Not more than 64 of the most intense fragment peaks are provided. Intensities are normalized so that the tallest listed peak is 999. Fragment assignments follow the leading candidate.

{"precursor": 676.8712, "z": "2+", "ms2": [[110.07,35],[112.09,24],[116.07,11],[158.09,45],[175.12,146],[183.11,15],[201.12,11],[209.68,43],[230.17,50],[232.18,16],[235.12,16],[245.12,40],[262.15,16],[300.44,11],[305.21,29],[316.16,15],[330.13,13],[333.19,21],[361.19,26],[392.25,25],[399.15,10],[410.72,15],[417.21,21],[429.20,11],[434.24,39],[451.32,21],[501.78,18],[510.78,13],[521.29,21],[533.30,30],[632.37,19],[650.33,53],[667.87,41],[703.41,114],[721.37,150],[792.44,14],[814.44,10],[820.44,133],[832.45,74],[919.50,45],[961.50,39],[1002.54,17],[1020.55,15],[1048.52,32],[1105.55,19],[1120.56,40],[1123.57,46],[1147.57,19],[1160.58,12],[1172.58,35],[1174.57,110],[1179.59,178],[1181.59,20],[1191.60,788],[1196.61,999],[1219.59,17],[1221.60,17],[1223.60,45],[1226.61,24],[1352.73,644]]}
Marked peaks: 175.12 is y1 | 262.15 is y2 | 333.19 is y3 | 434.24 is y4 | 533.30 is y5 | 632.37 is y6 | 703.41 is y7 | 832.45 is y8 | 961.50 is y9 | 392.25 is b1 | 521.29 is b2 | 650.33 is b3 | 721.37 is b4 | 820.44 is b5 | 919.50 is b6 | 1020.55 is b7 | 158.09 is y1-NH3 | 245.12 is y2-NH3 | 316.16 is y3-NH3 | 417.21 is y4-NH3 | 814.44 is y8-H2O | 1002.54 is b7-H2O | 792.44 is a5 | 667.87 is precursor-H2O^2 | 1352.73 is precursor | 330.13 is int(EEA) | 429.20 is int(EEAV) | 112.09 is imm(R-NH3) | 305.21 is intact tag
Leading candidate: [TMTpro]-SEEAVVTASR
Match confidence: 0.99
Modified residues: a TMTpro tag on the N-terminus
Chemical formula: C50[13C]7H98N14[15N]2O21
Calculated monoisotopic mass: 1351.7268 Da
Intensity explained: 41%
Protein's organism: Homo sapiens
Precursor neutral mass: 1351.728 Da
Order not shown by the fragments: none

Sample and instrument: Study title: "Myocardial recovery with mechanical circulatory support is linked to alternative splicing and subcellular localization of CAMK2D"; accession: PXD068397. This one is from Homo sapiens. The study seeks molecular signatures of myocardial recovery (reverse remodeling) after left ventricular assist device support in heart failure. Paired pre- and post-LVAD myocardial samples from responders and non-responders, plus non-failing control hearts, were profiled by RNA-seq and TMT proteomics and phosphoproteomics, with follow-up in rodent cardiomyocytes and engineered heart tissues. Proteins were cut into peptides with trypsin. These spectra were measured on Q Exactive HF-X. Multiply charged fragments may be listed at their singly charged m/z, since the data were charge-deconvoluted.